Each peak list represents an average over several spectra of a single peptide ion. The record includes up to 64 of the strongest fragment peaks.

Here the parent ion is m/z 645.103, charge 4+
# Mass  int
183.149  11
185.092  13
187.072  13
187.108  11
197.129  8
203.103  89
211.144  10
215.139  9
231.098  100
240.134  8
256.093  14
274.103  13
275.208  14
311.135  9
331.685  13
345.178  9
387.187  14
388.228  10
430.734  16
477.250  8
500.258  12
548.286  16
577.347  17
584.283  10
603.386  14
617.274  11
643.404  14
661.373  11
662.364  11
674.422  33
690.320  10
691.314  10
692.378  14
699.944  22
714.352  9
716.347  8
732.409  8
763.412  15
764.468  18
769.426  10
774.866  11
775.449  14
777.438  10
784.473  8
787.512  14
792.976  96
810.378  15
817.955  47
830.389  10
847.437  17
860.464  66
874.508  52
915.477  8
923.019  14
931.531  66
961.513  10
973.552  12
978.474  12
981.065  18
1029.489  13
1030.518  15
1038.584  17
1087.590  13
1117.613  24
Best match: TEIGTDVNYGEITRQLIASLQKK
Probability: 0.99
Lower-ranked matches: none found
Mods: none
Theoretical neutral mass: 2576.3810 Da
Cleavages seen: 14 of 22
From protein: Malate:quinone oxidoreductase (mqo, P33940)
Residues: 200-222
What each peak is: 187.072 GE internal, 197.129 IT-H2O internal, 203.103 a(2), 215.139 IT internal, 231.098 b(2), 256.093 GTD-H2O internal, 274.103 GTD internal, 275.208 y(2), 387.187 IGTD internal, 603.386 y(5), 617.274 b(6), 643.404 y(11) 2+, 674.422 y(6), 699.944 y(12) 2+, 716.347 b(7), 764.468 y(13) 2+, 787.512 y(7), 792.976 y(14) 2+, 830.389 b(8), 874.508 y(15) 2+, 923.019 y(16)-NH3 2+, 931.531 y(16) 2+, 981.065 y(17) 2+, 1038.584 y(18) 2+, 1117.613 y(20) 2+

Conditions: The sample was taken from Escherichia coli. Ion dissociation was performed by HCD.